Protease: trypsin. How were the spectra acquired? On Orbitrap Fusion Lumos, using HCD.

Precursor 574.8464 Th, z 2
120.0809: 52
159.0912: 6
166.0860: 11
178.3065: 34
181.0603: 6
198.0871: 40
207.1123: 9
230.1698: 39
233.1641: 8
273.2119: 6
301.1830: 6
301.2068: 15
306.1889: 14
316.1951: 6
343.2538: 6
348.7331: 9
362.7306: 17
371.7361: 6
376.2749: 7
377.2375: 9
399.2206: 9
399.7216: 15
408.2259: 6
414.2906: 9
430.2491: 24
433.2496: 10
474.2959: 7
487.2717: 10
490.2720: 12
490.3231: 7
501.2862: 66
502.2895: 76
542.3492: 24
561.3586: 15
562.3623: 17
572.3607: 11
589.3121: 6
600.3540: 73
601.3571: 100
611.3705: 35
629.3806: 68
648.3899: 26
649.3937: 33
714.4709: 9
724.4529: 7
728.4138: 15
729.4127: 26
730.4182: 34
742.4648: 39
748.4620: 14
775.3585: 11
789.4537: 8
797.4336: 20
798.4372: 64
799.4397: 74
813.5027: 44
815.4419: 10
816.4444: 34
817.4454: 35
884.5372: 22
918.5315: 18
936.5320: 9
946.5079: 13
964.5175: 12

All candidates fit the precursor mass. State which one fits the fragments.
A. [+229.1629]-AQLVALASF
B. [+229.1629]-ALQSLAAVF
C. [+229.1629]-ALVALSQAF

The answer is B. Count the b and y ions that match: 3 for A, 8 for B and 3 for C.

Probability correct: 99%
Annotated peaks: {"imm. F": 120.0809, "y1+": 166.0860, "intact tag": 230.1698, "a1+": 273.2119, "b1+": 301.2068, "b2+": 414.2906, "b3+": 542.3492, "b4-H2O+": 611.3705, "b4+": 629.3806, "a5+": 714.4709, "b5-H2O+": 724.4529, "b5+": 742.4648, "b6+": 813.5027, "b7+": 884.5372}